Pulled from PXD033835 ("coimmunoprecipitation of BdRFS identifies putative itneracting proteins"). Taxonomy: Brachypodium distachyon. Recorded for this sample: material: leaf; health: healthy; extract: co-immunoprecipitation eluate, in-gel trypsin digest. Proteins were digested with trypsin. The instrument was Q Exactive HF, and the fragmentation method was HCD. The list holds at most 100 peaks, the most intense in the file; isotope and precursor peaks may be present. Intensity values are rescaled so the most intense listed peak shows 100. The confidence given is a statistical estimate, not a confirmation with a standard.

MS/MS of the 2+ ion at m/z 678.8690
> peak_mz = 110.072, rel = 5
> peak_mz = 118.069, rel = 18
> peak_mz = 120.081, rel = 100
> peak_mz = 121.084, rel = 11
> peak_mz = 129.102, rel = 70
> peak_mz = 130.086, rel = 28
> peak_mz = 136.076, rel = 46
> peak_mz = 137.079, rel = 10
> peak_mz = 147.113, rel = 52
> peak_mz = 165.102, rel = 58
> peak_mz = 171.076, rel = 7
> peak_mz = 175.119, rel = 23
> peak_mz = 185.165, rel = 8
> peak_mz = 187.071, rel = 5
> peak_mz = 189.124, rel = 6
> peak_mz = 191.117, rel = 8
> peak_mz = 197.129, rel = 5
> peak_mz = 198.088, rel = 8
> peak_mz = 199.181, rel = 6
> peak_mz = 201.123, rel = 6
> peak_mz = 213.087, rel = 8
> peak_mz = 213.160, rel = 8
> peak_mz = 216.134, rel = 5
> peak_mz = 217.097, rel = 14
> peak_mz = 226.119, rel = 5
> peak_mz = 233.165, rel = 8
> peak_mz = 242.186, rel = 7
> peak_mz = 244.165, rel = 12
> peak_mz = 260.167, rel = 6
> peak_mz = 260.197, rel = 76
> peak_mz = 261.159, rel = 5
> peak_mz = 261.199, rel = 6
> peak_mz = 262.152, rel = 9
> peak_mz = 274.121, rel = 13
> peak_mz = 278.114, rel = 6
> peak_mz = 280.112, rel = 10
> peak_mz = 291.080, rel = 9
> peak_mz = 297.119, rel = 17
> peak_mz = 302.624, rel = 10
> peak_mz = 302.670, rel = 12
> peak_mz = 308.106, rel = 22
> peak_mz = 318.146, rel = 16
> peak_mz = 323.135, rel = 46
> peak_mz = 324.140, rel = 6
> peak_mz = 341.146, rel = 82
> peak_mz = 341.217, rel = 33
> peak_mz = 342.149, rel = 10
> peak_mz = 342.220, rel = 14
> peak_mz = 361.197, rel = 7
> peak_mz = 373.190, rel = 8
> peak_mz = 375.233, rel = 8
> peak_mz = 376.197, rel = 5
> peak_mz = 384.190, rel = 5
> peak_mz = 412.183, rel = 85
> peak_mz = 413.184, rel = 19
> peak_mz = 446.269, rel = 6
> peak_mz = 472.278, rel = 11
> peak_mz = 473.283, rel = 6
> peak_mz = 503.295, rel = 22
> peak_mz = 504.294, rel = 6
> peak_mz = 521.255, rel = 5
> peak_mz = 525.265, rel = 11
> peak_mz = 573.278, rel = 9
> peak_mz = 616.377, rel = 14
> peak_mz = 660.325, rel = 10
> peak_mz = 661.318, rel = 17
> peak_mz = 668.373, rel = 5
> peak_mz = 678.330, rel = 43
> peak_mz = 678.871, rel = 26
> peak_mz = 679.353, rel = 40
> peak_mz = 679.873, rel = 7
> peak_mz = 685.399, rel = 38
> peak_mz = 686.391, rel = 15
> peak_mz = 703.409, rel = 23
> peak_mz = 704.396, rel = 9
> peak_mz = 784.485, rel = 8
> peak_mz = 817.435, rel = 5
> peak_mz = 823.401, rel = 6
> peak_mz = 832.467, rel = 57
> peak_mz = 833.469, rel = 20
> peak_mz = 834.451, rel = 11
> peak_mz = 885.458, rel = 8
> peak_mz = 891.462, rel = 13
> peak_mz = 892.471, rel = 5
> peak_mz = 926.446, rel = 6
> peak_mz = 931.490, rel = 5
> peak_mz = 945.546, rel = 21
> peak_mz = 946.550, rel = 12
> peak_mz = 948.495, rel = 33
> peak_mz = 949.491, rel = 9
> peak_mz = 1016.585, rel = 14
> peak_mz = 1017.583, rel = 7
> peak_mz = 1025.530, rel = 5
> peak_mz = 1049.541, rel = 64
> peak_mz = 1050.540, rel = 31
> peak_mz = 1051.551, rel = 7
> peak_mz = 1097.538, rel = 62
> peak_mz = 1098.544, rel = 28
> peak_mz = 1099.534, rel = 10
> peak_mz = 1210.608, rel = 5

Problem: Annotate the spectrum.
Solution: 147.113 y1 +K, 260.197 y2 +I, 472.278 y4 +PD, 685.399 y6 +GR, 832.467 y7 +F, 945.546 y8 +L, 1016.585 y9 +A, 213.087 b2 +(-17.03)-QT, 341.146 b3 +Q, 412.183 b4 +A, 525.265 b5 +L, 885.458 b8 +FGR, 1097.538 b10 +PD, 129.102 y1-H2O, 130.086 y1-NH3, 242.186 y2-H2O, 668.373 y6-NH3, 323.135 b3-H2O, 384.190 a4, 678.871 prec^2, 233.165 LF-CO internal, 261.159 LF internal, 361.197 FGR internal, 120.081 F immonium, 121.084 F immonium isotope, 261.199 y2 isotope, 324.140 b3-H2O isotope, 342.149 b3 isotope, 413.184 b4 isotope, 473.283 y4 isotope, 833.469 y7 isotope, 946.550 y8 isotope, 1017.583 y9 isotope, 1098.544 b10 isotope

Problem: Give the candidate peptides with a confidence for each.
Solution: (-17.03)-QTQALFGRPDIK (confidence 99%)
Likely co-fragmented peptide: FC(+57.02)TGGMSLGAISR, charge 2, m/z 678.83; its peaks: 175.119 y1, 262.152 y2, 308.106 b2, 375.233 y3, 446.269 y4, 503.295 y5, 616.377 y6, 703.409 y7, 834.451 y8, 948.495 y10, 1049.541 y11